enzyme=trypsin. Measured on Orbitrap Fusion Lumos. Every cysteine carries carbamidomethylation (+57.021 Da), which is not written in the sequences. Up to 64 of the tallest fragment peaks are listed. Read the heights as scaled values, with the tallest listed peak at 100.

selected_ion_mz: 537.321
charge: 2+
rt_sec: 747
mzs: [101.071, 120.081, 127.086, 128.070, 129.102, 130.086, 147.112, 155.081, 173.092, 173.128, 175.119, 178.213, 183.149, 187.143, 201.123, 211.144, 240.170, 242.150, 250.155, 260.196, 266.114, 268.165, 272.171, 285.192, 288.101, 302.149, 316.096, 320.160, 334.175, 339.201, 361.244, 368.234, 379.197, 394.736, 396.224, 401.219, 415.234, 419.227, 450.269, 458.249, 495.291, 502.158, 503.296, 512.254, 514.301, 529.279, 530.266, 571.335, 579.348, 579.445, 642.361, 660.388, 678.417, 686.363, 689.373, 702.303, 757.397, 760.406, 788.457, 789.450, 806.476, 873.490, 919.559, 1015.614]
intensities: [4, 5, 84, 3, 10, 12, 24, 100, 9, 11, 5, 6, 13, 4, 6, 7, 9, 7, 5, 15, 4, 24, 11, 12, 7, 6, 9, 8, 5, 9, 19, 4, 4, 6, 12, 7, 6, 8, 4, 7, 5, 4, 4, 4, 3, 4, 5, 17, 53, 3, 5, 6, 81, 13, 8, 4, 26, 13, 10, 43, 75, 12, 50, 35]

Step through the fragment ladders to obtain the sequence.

The neutral mass calculated from the precursor m/z 537.321 and charge 2+ is 1072.627 Da.

Stepping through the y ions from the C-terminus, beginning from water plus a proton (19.018):
y1 147.112: +128.094 = K
y2 260.196: +113.084 = L/I
y3 361.244: +101.048 = T
y5 579.348: +218.104 = a mass that would fit A + F
y6 678.417: +99.069 = V
y7 806.476: +128.059 = Q
y8 919.559: +113.083 = L/I
MH+ - last y ion: 154.08 = a mass that would fit G + P

b ions, from the N-terminus, starting at a proton (1.007):
b2 155.081: +154.074 = a mass that would fit G + P
b3 268.165: +113.084 = L/I
b4 396.224: +128.059 = Q
b5 495.291: +99.067 = V

Reading, N- to C-terminus: [154.074 Da]LQV[218.104 Da]TLK (unresolved stretches are given as masses). L stands for leucine or isoleucine, which have the same mass.

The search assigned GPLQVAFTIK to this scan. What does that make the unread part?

Gap 154.074 -> GP (154.074)
Gap 218.104 -> AF (218.106)
Calculated mass 1072.628 Da; observed 1072.627 Da.

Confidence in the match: secure
Interpreted peaks: {"101.071": "immonium Q", "120.081": "immonium F", "127.086": "a2", "129.102": "y1-H2O", "130.086": "y1-NH3", "147.112": "y1", "155.081": "b2", "183.149": "int. PL-CO", "211.144": "int. PL", "240.170": "a3", "242.150": "int. LQ", "250.155": "b3-H2O", "260.196": "y2", "268.165": "b3", "302.149": "int. AFT-H2O", "320.160": "int. AFT", "339.201": "int. PLQ", "361.244": "y3", "379.197": "b4-NH3", "394.736": "y7-H2O++", "396.224": "b4", "419.227": "int. VAFT", "495.291": "b5", "579.348": "y5", "678.417": "y6", "788.457": "y7-H2O", "789.450": "y7-NH3", "806.476": "y7", "919.559": "y8"}